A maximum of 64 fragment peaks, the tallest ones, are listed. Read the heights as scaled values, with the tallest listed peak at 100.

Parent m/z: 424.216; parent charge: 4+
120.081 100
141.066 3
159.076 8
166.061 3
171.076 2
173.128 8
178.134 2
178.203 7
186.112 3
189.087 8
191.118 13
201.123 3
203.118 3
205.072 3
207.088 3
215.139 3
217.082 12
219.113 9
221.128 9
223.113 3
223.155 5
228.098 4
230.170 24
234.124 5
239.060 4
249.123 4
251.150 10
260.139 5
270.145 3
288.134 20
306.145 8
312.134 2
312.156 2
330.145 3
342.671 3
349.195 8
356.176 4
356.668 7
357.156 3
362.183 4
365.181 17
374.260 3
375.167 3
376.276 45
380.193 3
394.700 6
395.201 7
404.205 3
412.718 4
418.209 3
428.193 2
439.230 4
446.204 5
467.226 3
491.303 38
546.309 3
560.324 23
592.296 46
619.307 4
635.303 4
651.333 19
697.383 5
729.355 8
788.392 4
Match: GTFASLSELHC[+57.0215]DK[+229.1629] - secure, 99%
Modifications: carbamidomethylation on C11 and a TMT 6/10/11-plex tag on K13 | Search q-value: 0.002 | Residues whose order the peaks leave open: G1-T2, A4-L9
Assigned peaks:
120.081 → F immonium
141.066 → b_2-H2O
159.076 → b_2
173.128 → internal SL-CO
189.087 → internal SE-CO
191.118 → internal FA-CO
201.123 → internal SL
217.082 → internal SE
219.113 → internal FA
221.128 → internal TF-CO
223.155 → internal LH-CO
230.170 → intact tag
249.123 → internal TF
251.150 → internal LH
288.134 → b_3-H2O
306.145 → b_3
362.183 → internal ELH-H2O
376.276 → y_1
380.193 → internal ELH
394.700 → y_4^2
446.204 → b_5-H2O
467.226 → internal SELH
491.303 → y_2
651.333 → y_3
788.392 → y_4

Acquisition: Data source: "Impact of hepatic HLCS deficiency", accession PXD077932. In terms of species, the sample is from Mus musculus. Experimental condition: run type: fraction series; material: liver; genotype: Hlcs floxed; time: 24 h fasted; tmt mix: eGFP-injected control and iCre-injected Hlcs liver knockout; fraction: 16. The proteins underwent trypsin digestion. Note that the data were acquired on Orbitrap Fusion Lumos with HCD fragmentation.